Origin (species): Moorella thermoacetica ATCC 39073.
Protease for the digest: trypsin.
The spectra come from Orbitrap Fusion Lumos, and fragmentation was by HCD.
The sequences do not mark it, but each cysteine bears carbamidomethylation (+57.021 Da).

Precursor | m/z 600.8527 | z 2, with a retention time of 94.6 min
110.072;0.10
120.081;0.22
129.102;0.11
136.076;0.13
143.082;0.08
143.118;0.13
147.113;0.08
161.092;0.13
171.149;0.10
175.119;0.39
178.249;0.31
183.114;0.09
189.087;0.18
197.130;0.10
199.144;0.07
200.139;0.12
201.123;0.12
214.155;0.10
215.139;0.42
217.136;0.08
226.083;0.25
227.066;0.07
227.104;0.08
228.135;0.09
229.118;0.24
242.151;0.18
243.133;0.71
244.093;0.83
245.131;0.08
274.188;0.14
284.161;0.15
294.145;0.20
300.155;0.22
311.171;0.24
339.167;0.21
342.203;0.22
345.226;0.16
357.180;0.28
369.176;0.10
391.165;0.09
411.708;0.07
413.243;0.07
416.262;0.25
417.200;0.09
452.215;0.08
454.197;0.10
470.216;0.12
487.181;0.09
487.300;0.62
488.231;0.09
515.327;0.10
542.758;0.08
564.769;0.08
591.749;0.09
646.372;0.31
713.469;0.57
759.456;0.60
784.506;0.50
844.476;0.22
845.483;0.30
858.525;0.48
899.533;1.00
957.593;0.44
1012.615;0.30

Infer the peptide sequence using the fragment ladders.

Precursor (2+) at m/z 600.8527: neutral mass 1199.691 Da.

y series, reading in from the C-terminus, initial value water plus a proton (19.018):
y1 175.119: +156.101 = R
y3 345.226: +170.107 = a gap that could be A + V, or G + L/I
y4 416.262: +71.036 = A
y5 487.300: +71.038 = A
y7 713.469: +226.169 = a mass that would fit L/I + L/I
y8 784.506: +71.037 = A
y9 899.533: +115.027 = D
y10 1012.615: +113.082 = L/I
How far from the last y ion to MH+? 188.08 = a gap that could be S + T

Here is the b series, read from the N-terminus and starting from a proton (1.007):
b2 189.087: +188.080 = a gap that could be G + M, or S + T
b4 417.200: +228.113 = a gap that could be D + L/I, or E + V, or M + P
b5 488.231: +71.031 = A

These singly charged ions give only part of the sequence: <gap 188.080>LDA<gap 226.169>AA<gap 170.107>R. L stands for leucine or isoleucine, which have the same mass.

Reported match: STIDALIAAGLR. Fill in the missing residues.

Gap 188.080 -> ST (188.080)
Gap 226.169 -> LI (226.168)
Gap 170.107 -> GL (170.106)
The whole peptide comes to 1199.687 Da, against 1199.691 measured.

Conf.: very high
Assignments: a2 161.09 | y1 175.12 | b2 189.09 | AGL internal 242.15 | b3-H2O 284.16 | IDA internal 300.16 | y3 345.23 | IDAL internal 413.24 | y4 416.26 | b4 417.20 | y5 487.30 | b5 488.23 | y7 713.47 | y8 784.51 | y9 899.53 | y10 1012.62
Looks chimeric with: LEVVLMQLVR (2+), giving b2 243.13 | y2 274.19 | b3 342.20 | y4 515.33 | y5 646.37 | y6 759.46 | y7 858.53 | y8 957.59